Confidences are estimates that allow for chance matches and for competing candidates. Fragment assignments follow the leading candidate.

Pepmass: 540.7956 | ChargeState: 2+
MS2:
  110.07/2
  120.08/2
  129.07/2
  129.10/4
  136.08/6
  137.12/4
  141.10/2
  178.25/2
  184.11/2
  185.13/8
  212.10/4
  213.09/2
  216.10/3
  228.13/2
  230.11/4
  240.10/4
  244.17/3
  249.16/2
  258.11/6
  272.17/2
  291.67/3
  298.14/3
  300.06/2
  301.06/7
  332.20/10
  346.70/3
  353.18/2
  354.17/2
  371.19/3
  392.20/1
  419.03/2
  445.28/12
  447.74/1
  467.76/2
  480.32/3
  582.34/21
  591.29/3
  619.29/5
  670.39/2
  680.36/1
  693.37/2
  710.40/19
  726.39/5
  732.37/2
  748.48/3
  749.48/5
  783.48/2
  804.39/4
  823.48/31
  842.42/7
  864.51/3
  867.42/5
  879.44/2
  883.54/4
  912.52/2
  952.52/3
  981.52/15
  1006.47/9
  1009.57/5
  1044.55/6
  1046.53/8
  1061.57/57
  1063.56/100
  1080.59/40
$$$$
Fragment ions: 110.07 -> immonium H; 120.08 -> immonium F; 185.13 -> y1; 230.11 -> a2; 240.10 -> b2-H2O; 258.11 -> b2; 291.67 -> y4^2; 332.20 -> y2; 353.18 -> b3-H2O; 354.17 -> b3-NH3; 371.19 -> b3; 445.28 -> y3; 467.76 -> y7-H2O^2; 582.34 -> y4; 619.29 -> b5-NH3; 693.37 -> y5-NH3; 710.40 -> y5; 732.37 -> b6-NH3; 823.48 -> y6; 879.44 -> b7-NH3; 952.52 -> y7; 1080.59 -> precursor
Leading candidate: QEIQHLFR[Label:13C(6)15N(4)]
Probability: 99%
Modified residues: a heavy SILAC label on R8 | Molecular formula: C42[13C]6H75N11[15N]4O13 | Precursor error: +1.4 ppm | Bond coverage: 7 of 7 | Protein: Dolichyl-diphosphooligosaccharide--protein glycosyltransferase subunit 2 (RPN2, P04844) | Location: 524-531 | Observed mass: 1079.577 Da | Stretches of unproven order: none

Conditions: This sample is of Homo sapiens origin. The digesting enzyme was trypsin. The spectra were recorded on Orbitrap Fusion Lumos. Peaks come from MaxQuant's processed lists, in which most multiply charged fragments are given as 1+.